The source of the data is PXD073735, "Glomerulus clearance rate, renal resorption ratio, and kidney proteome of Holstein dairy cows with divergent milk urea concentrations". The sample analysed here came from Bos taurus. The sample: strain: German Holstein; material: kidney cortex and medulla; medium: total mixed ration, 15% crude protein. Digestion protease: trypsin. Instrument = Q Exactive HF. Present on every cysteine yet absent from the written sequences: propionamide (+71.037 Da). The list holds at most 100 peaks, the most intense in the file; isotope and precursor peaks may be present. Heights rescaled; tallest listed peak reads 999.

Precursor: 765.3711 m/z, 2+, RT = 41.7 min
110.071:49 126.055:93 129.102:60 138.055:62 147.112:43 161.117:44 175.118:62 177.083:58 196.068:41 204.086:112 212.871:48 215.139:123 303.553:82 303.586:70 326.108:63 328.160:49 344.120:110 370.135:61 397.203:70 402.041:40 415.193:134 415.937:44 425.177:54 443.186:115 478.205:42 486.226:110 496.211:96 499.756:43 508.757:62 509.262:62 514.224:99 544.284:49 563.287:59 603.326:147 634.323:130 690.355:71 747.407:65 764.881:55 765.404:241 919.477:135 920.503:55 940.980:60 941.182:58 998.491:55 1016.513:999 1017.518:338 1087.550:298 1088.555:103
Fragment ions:
175.118	y1
326.108	b5-H2O
344.120	b5
415.193	a6
425.177	b6-H2O
443.186	b6
486.226	a7
496.211	b7-H2O
499.756	y10-H2O²⁺
508.757	y10²⁺
509.262	y10²⁺ 13C
514.224	b7
544.284	y11²⁺
603.326	y5
690.355	y6
998.491	y10-H2O
1016.513	y10
1017.518	y10 13C
1087.550	y11
1088.555	y11 13C
Sequence: DGGGGVAPGTASPPFSR 0.90
PTMs: none
Monoisotopic mass: 1528.7270 Da
Precursor mass error: +0.4 ppm
Intensity explained: 60%
Precursor neutral mass: 1528.728 Da